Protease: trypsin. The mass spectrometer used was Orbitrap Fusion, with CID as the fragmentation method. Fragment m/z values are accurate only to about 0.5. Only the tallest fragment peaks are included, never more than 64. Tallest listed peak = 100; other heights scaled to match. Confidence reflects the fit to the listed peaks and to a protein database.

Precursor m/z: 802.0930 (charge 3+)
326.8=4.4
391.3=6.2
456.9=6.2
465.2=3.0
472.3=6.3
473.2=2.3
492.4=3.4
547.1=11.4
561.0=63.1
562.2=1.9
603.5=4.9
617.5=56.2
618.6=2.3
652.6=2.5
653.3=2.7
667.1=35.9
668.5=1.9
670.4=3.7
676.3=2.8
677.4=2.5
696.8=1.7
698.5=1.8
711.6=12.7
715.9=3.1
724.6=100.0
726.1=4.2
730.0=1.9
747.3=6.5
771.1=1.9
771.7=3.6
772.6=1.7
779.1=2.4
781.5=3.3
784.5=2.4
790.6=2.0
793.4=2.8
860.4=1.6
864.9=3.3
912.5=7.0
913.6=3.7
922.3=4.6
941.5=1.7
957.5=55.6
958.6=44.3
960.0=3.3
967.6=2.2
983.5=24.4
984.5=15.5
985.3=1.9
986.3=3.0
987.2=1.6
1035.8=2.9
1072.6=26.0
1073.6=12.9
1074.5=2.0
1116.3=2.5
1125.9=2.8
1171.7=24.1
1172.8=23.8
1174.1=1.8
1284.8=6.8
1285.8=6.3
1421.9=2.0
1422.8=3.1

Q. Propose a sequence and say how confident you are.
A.
1) [TMT6plex]-GANPTEIAHLVDPLANQVC[Carbamidomethyl]R, 99%

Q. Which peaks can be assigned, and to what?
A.
676.3	y5+
957.5	y8+
1072.6	y9+
1171.7	y10+
1284.8	y11+
711.6	y12++
472.3	b3+
670.4	b5+
912.5	b7+
983.5	b8+
561.0	b9++
617.5	b10++
667.1	b11++
724.6	b12++
864.9	b15++
922.3	b16++
986.3	b17++
1035.8	b18++
781.5	b6-H2O+
473.2	b3+ M+1
913.6	b7+ M+1
984.5	b8+ M+1
1073.6	y9+ M+1
1285.8	y11+ M+1

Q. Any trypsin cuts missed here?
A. None.

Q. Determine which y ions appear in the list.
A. y5, y8, y9, y10, y11 and y12.